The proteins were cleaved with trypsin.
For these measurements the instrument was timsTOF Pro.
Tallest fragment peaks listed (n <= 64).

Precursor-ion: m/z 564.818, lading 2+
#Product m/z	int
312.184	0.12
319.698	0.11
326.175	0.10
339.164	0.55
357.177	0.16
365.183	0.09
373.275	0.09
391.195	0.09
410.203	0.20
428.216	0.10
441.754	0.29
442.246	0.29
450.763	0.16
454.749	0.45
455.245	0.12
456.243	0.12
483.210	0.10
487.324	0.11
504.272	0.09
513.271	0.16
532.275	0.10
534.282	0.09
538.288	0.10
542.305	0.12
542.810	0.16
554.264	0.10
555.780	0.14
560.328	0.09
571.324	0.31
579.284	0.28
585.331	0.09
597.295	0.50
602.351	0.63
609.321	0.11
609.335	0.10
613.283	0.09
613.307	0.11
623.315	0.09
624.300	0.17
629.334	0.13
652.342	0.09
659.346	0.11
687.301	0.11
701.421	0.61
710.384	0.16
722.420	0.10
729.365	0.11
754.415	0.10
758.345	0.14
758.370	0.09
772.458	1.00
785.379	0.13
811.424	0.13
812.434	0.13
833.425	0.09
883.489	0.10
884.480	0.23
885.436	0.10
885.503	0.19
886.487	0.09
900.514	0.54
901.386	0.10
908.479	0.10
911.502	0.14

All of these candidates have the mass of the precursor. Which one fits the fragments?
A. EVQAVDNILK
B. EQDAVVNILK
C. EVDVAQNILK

Select A (EVQAVDNILK).

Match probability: 0.99
Peak identities:
m/z 487.324: y4
m/z 602.351: y5
m/z 701.421: y6
m/z 772.458: y7
m/z 900.514: y8
m/z 450.763: y8++
m/z 357.177: b3
m/z 428.216: b4
m/z 585.331: y5-NH3
m/z 883.489: y8-NH3
m/z 441.754: y8-H2O++
m/z 442.246: y8-NH3++
m/z 339.164: b3-H2O
m/z 410.203: b4-H2O
m/z 624.300: b6-H2O
m/z 456.243: int(DNIL)